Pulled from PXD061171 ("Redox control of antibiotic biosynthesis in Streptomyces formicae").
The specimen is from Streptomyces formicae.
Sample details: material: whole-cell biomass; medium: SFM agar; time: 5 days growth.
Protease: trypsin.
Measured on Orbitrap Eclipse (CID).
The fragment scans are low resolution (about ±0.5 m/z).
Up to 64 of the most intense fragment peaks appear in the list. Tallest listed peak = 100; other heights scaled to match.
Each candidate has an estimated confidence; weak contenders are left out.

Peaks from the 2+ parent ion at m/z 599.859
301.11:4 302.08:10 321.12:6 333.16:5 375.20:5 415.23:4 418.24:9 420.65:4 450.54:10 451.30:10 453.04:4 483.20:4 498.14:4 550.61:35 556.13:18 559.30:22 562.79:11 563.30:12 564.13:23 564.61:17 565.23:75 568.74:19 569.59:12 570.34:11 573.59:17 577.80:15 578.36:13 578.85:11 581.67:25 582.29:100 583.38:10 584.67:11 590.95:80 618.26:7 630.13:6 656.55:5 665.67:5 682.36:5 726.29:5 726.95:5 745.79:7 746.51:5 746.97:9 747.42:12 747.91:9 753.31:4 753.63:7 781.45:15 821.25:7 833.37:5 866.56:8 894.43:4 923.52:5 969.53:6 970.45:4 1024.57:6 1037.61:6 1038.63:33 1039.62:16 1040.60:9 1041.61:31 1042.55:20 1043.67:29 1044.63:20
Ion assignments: [(590.95, "prec-H2O^2"), (781.45, "y7"), (563.30, "b2-H2O"), (418.24, "b1"), (866.56, "b5"), (618.26, "y6"), (753.63, "b4"), (1024.57, "b7"), (682.36, "b3"), (923.52, "b6"), (333.16, "y3")]
Peptide matches:
1. [+304.2071]-LYTALGTR (99%)
Modifications: a TMTpro tag on the N-terminus | Molecular formula: C48[13C]7H92N12[15N]2O15 | Share of listed intensity explained: 17% | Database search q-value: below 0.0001 | Measured neutral mass: 1197.703 Da